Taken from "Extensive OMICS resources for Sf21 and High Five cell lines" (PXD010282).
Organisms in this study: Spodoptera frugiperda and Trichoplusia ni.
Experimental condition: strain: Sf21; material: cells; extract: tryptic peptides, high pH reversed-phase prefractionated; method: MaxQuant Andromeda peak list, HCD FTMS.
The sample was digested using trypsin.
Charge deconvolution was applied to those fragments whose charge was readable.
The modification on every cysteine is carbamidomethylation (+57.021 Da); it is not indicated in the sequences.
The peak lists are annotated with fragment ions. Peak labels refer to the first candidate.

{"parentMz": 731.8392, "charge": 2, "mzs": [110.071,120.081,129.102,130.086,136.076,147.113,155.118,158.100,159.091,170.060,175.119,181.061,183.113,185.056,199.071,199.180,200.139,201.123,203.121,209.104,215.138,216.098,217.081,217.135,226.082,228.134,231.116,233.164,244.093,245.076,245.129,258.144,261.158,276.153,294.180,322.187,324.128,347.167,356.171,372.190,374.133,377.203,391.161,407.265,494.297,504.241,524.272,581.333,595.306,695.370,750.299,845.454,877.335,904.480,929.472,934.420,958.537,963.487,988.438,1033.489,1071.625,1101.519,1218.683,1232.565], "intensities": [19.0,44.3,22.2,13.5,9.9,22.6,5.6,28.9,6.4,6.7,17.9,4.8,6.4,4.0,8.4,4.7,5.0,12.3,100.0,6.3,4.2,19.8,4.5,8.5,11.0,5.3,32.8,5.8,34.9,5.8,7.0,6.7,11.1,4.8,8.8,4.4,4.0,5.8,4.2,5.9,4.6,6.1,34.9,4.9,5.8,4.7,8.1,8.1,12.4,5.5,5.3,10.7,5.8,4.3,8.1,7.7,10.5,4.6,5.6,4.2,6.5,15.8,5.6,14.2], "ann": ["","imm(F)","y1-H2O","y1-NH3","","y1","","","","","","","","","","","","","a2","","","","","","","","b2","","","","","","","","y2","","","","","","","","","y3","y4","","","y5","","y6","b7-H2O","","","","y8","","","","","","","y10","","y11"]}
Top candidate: MVMGDSFNSSLFK
Match probability: 0.99
Share of listed intensity explained: 42%
Precursor neutral mass: 1461.664 Da
Termini: one end was not made by the enzyme